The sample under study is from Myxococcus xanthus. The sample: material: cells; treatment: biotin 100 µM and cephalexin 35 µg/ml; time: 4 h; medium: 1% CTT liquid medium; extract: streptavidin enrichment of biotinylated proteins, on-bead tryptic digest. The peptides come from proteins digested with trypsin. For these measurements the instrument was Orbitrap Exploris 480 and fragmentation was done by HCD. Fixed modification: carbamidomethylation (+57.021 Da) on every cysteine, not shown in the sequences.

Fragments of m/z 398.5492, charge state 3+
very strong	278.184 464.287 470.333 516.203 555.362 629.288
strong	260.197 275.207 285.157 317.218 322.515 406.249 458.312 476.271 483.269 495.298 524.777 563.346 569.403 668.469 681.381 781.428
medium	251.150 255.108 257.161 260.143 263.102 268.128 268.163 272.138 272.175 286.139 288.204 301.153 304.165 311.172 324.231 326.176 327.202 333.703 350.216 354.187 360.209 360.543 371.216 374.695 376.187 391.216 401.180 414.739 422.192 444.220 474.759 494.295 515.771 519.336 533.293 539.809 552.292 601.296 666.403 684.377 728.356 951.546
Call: GANGIDFLMKK
Est. probability: 99%
Alternative assignments: none in contention
Mods: none; Chemical formula: C53H88N14O15S; Precursor error: -1.4 ppm; Intensity explained: 15%; Bond coverage: 7 of 10; Order not fixed by the main ion series: G1-A2, G4-I5
Assigned peaks: [(275.207, "y2"), (333.703, "y5^2"), (391.216, "y6^2"), (406.249, "y3"), (476.271, "y8^2"), (519.336, "y4"), (524.777, "y9-NH3^2"), (533.293, "y9^2"), (666.403, "y5"), (781.428, "y6"), (951.546, "y8")]
Further peaks fit a co-eluting peptide: GAVVPLLK/2 at m/z 398.77, with y2 260.197, b4 327.202, y4 470.333, y5 569.403, y6 668.469